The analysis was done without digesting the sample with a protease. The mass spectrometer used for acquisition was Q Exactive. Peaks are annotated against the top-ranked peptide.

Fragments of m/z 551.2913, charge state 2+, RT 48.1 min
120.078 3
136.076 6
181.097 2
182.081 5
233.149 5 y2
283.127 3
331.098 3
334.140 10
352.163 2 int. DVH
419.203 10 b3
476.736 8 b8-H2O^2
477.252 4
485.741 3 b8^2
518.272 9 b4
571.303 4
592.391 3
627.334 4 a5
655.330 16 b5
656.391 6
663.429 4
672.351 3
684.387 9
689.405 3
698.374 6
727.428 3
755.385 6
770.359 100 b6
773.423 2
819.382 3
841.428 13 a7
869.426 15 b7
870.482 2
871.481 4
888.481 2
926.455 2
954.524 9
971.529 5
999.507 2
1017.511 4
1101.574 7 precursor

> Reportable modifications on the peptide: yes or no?
None to report.

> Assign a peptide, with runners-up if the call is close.
RFDVHDVTL
Confidence in the match: 0.99